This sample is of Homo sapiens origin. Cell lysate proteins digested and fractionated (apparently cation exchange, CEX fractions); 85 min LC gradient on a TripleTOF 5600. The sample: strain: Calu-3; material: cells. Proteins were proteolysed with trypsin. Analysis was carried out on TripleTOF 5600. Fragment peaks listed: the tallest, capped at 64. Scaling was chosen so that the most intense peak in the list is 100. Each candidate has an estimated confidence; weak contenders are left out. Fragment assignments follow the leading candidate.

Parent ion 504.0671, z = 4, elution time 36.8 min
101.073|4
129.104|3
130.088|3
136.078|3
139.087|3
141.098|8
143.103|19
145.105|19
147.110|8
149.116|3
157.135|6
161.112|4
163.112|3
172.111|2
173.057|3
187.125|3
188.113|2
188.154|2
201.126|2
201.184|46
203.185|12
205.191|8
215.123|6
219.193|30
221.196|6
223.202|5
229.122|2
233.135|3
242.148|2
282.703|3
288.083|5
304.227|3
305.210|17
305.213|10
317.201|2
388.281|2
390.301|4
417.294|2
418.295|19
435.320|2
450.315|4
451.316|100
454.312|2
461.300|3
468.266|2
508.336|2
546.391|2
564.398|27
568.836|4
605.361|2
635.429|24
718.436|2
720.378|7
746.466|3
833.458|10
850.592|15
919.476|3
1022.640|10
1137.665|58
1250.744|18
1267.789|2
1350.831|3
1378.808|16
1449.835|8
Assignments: y1 (451.316) | y2 (564.398) | y2^2 (282.703) | y3 (635.429) | b1 (418.295) | b2 (850.592) | b3^2 (454.312) | b4 (1022.640) | b5 (1137.665) | b6 (1250.744) | b7 (1378.808) | b8 (1449.835) | y2-H2O (546.391) | y4-NH3 (746.466) | a1 (390.301) | LQ internal (242.148) | GDD internal (288.083) | K(itraq8)GDD internal (720.378) | cleaved tag (305.210)
Candidate: (itraq8)-LK(itraq8)GDDLQAIK(itraq8) [confident, 99%]
Modifications: an iTRAQ 8-plex tag on the N-terminus, an iTRAQ 8-plex tag on K2 and an iTRAQ 8-plex tag on K10
Elemental formula: C69[13C]21H157N22[15N]3O25
Theoretical neutral mass: 2012.2398 Da
Mass error: -0.3 ppm
Bonds covered: 9 of 9
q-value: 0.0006
Precursor neutral mass: 2012.239 Da